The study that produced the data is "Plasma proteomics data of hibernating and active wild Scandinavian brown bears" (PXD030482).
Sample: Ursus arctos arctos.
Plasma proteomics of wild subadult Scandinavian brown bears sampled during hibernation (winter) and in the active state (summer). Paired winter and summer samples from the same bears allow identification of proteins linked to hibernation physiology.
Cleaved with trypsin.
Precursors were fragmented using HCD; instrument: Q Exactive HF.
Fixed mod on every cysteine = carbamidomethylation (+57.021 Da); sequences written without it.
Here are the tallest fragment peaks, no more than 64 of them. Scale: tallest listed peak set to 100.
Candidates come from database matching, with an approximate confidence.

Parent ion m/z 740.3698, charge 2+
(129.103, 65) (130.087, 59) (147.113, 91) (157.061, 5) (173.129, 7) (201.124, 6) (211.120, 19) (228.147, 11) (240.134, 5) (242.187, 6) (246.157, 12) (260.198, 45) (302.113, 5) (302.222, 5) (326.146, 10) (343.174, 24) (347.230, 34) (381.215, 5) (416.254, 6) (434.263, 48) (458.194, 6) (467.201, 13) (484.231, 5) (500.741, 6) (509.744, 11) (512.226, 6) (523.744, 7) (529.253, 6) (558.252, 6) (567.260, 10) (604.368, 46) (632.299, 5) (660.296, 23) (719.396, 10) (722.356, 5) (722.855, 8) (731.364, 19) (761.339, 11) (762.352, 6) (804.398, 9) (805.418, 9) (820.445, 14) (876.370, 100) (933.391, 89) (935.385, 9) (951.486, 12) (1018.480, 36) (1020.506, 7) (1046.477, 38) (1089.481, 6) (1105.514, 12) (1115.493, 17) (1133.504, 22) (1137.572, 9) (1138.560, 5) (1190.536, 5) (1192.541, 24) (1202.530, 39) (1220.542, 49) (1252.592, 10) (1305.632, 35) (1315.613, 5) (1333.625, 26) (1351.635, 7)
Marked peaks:
mz,ion
147.113,y1 +K
260.198,y2 +L
347.230,y3 +S
434.263,y4 +S
604.368,y6 +GI
719.396,y7 +D
820.445,y8 +T
951.486,y9 +M
1137.572,y10 +W
1252.592,y11 +D
228.147,b2 +AR
343.174,b3 +D
529.253,b4 +W
660.296,b5 +M
761.339,b6 +T
876.370,b7 +D
933.391,b8 +G
467.201,b8^2+
1046.477,b9 +I
523.744,b9^2+
1133.504,b10 +S
567.260,b10^2+
1220.542,b11 +S
1333.625,b12 +L
129.103,y1-H2O
130.087,y1-NH3
242.187,y2-H2O
416.254,y4-H2O
211.120,b2-NH3
326.146,b3-NH3
512.226,b4-NH3
458.194,b8-H2O^2+
1115.493,b10-H2O
558.252,b10-H2O^2+
1202.530,b11-H2O
1315.613,b12-H2O
632.299,a5
1018.480,a9
1105.514,a10
1192.541,a11
1305.632,a12
731.364,p-H2O^2+
173.129,int IS-CO
201.124,int IS
302.113,int DW
Matches:
#1 ARDWMTDGISSLK (0.99)
Source protein: Apolipoprotein C-III (APOC3, A0A452S109)
Location: 59-71